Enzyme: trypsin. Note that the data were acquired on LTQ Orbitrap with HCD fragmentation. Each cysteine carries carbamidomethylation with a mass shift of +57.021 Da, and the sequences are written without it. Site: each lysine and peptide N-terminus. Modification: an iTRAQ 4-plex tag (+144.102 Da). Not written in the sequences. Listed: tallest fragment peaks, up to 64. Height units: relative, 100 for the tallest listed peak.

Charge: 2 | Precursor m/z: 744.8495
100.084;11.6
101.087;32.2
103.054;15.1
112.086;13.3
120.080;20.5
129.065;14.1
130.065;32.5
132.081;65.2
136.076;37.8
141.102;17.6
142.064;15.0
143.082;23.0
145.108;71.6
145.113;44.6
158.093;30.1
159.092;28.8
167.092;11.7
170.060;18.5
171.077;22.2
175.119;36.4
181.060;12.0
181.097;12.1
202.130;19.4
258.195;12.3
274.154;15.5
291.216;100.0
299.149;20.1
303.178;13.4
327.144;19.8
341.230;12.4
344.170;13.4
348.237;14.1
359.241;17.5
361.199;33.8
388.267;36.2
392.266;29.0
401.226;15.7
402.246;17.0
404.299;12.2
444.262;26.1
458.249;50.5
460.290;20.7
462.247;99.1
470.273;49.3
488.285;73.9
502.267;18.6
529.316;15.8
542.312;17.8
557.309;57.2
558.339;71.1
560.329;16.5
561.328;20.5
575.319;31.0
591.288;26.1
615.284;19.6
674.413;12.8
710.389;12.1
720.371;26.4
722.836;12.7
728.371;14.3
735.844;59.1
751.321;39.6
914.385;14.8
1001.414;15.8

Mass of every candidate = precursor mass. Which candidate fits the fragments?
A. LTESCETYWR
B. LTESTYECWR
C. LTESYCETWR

C

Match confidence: very strong
Matched peaks:
  112.086 R-NH3 immonium
  136.076 Y immonium
  158.093 y1-NH3
  159.092 W immonium
  175.119 y1
  258.195 b1
  341.230 b2-H2O
  344.170 y2-NH3
  359.241 b2
  361.199 y2
  460.290 a3
  462.247 y3
  470.273 b3-H2O
  488.285 b3
  557.309 b4-H2O
  575.319 b4
  591.288 y4
  720.371 b5-H2O
  735.844 precursor-H2O 2+
  751.321 y5
  914.385 y6
  1001.414 y7